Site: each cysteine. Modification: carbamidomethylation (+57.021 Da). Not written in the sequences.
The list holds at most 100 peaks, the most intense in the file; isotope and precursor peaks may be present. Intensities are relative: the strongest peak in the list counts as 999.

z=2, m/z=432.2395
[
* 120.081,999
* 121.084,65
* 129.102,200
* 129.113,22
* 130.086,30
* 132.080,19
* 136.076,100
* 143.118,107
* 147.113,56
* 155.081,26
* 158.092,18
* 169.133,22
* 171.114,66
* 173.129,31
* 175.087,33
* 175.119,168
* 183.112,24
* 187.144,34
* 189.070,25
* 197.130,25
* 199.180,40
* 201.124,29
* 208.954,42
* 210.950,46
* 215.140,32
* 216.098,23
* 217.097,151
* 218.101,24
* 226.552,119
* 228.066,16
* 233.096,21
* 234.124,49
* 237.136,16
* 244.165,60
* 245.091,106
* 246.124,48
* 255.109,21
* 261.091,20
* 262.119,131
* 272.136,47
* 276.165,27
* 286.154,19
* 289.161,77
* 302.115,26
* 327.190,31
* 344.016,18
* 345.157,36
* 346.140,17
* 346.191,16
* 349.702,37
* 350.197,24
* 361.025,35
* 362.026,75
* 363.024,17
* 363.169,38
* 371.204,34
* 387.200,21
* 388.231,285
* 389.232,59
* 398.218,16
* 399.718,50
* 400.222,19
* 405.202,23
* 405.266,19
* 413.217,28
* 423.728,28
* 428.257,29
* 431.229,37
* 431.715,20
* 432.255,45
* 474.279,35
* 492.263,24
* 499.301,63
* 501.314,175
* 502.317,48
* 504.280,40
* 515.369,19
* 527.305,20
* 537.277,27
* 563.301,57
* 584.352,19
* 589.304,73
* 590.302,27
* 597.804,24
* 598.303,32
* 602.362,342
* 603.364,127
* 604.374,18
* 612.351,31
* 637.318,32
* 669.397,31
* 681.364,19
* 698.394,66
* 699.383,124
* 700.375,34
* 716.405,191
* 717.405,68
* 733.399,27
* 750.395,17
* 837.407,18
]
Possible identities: {"FNTLVNR": "99%"}
PTMs: none | Elemental formula: C38H62N12O11 | Bonds covered: 6 of 6 | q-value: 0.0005 | From protein: ABC-type dipeptide transport system, periplasmic component (Ferpe_1837, H9UEE5) | Protein positions: 440-446 | Order taken from the database: none
Peak assignments: 120.08 is immonium F; 121.08 is immonium F M+1; 129.11 is immonium R; 158.09 is y(1)-NH3; 175.12 is y(1); 187.14 is int. TL-CO; 197.13 is int. TL-H2O; 215.14 is int. TL; 216.10 is int. NT; 234.12 is a(2); 245.09 is b(2)-NH3; 262.12 is b(2); 272.14 is y(2)-NH3; 289.16 is y(2); 345.16 is b(3)-H2O; 346.14 is b(3)-NH3; 349.70 is y(6)-H2O 2+; 363.17 is b(3); 371.20 is y(3)-NH3; 388.23 is y(3); 389.23 is y(3) M+1; 423.73 is p-NH3 2+; 501.31 is y(4); 502.32 is y(4) M+1; 584.35 is y(5)-H2O; 602.36 is y(5); 603.36 is y(5) M+1; 698.39 is y(6)-H2O; 699.38 is y(6)-NH3; 716.41 is y(6); 717.41 is y(6) M+1

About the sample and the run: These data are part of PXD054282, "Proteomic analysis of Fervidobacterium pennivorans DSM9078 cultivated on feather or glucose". Organism(s): Fervidobacterium pennivorans DSM 9078. The digesting enzyme was trypsin. MS instrument: Orbitrap Exploris 480.